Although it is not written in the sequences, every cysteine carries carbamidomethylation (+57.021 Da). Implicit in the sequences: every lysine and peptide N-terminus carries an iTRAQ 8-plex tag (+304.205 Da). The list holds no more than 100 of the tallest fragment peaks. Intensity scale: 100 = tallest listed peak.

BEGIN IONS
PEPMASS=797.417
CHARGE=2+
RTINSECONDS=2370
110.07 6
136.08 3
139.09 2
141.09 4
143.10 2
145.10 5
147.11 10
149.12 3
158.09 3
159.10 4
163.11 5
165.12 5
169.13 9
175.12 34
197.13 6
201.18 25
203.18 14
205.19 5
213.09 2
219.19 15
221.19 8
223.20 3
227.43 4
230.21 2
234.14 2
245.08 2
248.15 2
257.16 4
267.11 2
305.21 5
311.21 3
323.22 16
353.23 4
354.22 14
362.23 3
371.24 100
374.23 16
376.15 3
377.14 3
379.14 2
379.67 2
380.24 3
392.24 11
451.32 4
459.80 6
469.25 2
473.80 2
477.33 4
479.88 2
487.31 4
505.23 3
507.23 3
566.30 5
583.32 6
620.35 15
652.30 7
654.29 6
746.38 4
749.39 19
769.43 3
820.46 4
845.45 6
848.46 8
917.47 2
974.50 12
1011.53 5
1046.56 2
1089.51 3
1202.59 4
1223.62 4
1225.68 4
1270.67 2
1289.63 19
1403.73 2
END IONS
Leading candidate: SLDEVYPDPVR
Certainty: 99%
Alternatives: none
Modifications: only the fixed ones
Elemental formula: C64[13C]7H112N17[15N]O23
Calculated mass: 1592.8353 Da
Share of listed intensity explained: 54%
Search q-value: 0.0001
Measured neutral mass: 1592.819 Da
Order not shown by the fragments: P7-D8, P9-V10
Peaks accounted for:
- imm. Y, 136.08
- y1-NH3, 158.09
- PV-CO internal, 169.13
- y1, 175.12
- PV internal, 197.13
- PD internal, 213.09
- DE internal, 245.08
- y2-NH3, 257.16
- y3-H2O, 353.23
- y3-NH3, 354.22
- y3, 371.24
- YPD internal, 376.15
- b1, 392.24
- y4-NH3, 469.25
- a2, 477.33
- b2-H2O, 487.31
- y5-NH3, 566.30
- y5, 583.32
- b3, 620.35
- y6, 746.38
- b4, 749.39
- y7, 845.45
- b5, 848.46
- y8, 974.50
- b6, 1011.53
- y9, 1089.51
- y10, 1202.59
- b8, 1223.62

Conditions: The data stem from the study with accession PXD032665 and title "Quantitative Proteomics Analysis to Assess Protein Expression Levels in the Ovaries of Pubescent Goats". The sample was prepared from Capra hircus. Recorded for this sample: strain: Anhui white goat; material: ovary; itraq mix: prepubertal and pubertal ovaries. Peptides were generated by digestion with trypsin. The experiment used Q Exactive HF as its mass spectrometer.